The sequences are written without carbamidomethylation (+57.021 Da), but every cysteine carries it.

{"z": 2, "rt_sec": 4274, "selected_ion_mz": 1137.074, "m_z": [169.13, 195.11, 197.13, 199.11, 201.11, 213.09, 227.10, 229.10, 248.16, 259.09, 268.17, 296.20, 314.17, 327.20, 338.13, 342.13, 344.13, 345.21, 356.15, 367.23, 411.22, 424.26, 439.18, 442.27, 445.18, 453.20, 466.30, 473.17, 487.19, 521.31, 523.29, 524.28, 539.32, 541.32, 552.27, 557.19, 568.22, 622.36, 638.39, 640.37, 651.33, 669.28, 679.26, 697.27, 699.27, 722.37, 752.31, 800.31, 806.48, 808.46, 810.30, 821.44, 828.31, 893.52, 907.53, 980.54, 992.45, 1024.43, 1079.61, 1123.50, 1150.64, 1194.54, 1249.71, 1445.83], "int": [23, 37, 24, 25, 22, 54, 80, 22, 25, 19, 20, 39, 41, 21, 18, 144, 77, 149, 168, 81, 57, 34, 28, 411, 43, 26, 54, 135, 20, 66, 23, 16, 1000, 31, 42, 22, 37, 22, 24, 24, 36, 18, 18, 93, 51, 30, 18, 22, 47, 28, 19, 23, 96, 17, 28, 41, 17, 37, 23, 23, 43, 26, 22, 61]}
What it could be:
* MPDEPEEPVVAVSSPAVPPPTK, probability 99%
Modified residues: none
Matched intensity: 89%
Bond coverage: 15 of 21
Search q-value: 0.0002
Species: Homo sapiens
Observed mass: 2272.133 Da
Assignments: int(PV-CO) (169.13); int(PP) (195.11); int(PV) (197.13); int(PT) (199.11); a2 (201.11); int(PD) (213.09); int(EP) (227.10); b2 (229.10); y2 (248.16); int(EE) (259.09); int(PAV) (268.17); int(PVV) (296.20); y3-H2O (327.20); int(EPE-H2O) (338.13); int(PDE) (342.13); b3 (344.13); y3 (345.21); int(EPE) (356.15); int(PVVA) (367.23); y4-H2O (424.26); int(PDEP) (439.18); y4 (442.27); a4 (445.18); int(PEEP) (453.20); int(PVVAV) (466.30); b4 (473.17); y5-H2O (521.31); y5 (539.32); int(PEEPV) (552.27); int(PDEPE) (568.22); y6 (638.39); int(PEEPVV) (651.33); int(PDEPEE) (697.27); b6 (699.27); a7 (800.31); y8 (806.48); b7-H2O (810.30); b7 (828.31); y10 (980.54); b9 (1024.43); y11 (1079.61); b10 (1123.50); y12 (1150.64); b11 (1194.54); y13 (1249.71); y15 (1445.83)

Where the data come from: Derived from Homo sapiens. Recorded for this sample: strain: HEK293T; material: Myc-BRD4 immunoprecipitate gel band; genotype: overexpression of Myc-BRD4. Protein digestion was performed with trypsin. Fragment spectra were generated by HCD and measured on Orbitrap Fusion Lumos.